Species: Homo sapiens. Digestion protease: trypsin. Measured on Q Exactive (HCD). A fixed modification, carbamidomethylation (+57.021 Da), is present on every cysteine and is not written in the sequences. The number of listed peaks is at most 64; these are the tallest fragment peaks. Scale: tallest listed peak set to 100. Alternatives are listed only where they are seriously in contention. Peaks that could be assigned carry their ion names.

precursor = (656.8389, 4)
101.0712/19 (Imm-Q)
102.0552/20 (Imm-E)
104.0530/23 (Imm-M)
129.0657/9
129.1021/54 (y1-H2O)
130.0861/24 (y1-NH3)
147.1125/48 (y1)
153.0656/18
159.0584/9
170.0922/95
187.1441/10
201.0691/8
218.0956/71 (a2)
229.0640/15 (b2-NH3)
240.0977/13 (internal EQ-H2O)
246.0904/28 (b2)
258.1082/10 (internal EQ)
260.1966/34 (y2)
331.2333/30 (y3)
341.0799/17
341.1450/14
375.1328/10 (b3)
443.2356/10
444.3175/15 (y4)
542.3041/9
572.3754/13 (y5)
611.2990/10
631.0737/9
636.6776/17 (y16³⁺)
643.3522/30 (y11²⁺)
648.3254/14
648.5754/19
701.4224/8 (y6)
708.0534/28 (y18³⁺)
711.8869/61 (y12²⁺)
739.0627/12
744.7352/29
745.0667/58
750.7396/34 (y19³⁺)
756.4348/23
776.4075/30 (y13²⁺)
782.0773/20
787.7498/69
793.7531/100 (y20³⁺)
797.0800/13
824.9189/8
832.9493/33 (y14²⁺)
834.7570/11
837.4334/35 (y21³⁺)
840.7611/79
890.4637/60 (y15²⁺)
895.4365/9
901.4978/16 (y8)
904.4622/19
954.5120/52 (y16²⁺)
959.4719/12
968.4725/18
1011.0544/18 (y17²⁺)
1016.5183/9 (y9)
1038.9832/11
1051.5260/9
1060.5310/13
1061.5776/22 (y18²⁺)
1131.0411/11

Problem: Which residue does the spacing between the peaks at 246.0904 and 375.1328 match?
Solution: Taking the difference yields 129.0424, in agreement with glutamate (E), residue mass 129.0426.

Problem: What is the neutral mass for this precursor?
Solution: It is 2623.326 Da, since (m/z − 1.00728) × 4 gives that value.

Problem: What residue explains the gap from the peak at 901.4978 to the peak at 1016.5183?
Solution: Here the gap is 115.0205, a match for aspartate (D) with its residue mass of 115.0269.

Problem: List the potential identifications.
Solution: NMEQTIKDLQ[Deamidated]HRLDEAEQIALK (almost certain, 99%)

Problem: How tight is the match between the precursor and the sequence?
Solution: By calculation the m/z is 656.8392, which means an error of -0.4 ppm.

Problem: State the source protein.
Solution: Myosin-6 (MYH6, P13533), residues 1787 to 1808 (not unique: other genes encoding it, 1).

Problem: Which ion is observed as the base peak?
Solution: The peak at m/z 793.7531 comes from y20³⁺, that is, the last 20 residues (EQTIKDLQHRLDEAEQIALK), charge 3+.

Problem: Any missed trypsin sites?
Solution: Missed sites: 2, after K7 and R12.